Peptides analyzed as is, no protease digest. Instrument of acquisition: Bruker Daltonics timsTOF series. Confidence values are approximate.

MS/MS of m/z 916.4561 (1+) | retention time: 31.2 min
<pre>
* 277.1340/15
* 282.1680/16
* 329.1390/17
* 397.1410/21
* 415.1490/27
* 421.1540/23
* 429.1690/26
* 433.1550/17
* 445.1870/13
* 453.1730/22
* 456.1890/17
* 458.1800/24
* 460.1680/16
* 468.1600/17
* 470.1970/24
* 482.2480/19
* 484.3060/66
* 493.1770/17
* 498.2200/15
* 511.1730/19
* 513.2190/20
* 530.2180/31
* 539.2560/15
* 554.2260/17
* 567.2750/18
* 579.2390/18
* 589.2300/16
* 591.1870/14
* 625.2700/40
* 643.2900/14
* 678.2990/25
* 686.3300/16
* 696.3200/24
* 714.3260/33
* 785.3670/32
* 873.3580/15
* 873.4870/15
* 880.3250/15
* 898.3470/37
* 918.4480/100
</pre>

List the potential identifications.
EESSPIAAI
Posterior probability: 99%
Lower-ranked matches: none found

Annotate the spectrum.
mz,ion
415.15,b4-H2O
433.16,b4
484.31,y5
625.27,b6-H2O
643.29,b6
686.33,a7
696.32,b7-H2O
714.33,b7
785.37,b8

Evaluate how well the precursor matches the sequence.
The calculated value is m/z 916.4622, and the resulting error is -6.7 ppm.